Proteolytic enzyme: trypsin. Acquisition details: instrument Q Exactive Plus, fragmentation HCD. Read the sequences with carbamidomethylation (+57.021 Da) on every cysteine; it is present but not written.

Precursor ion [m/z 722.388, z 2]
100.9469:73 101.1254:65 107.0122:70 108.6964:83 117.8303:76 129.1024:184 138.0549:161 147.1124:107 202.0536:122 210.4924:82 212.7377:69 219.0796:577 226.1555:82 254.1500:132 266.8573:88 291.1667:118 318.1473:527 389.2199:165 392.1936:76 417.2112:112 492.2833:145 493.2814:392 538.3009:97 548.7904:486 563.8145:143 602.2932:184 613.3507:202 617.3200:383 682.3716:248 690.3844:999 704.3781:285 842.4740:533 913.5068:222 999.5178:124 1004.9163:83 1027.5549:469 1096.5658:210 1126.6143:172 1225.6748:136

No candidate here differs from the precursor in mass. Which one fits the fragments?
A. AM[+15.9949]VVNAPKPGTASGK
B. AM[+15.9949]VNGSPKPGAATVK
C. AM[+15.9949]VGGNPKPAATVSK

Answer: A

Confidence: very strong, 99%
Peak annotations: 690.3844 (parent-64^2+) | 219.0796 (b2) | 842.4740 (y9) | 318.1473 (b3) | 1027.5549 (y11) | 617.3200 (y7) | 913.5068 (y10) | 613.3507 (y13^2+) | 129.1024 (y1-18) | 602.2932 (b6) | 1126.6143 (y12) | 389.2199 (a4) | 563.8145 (y12^2+) | 1225.6748 (y13) | 254.1500 (b3-64) | 291.1667 (y3) | 417.2112 (b4) | 147.1124 (y1) | 538.3009 (b6-64) | 226.1555 (int(PK))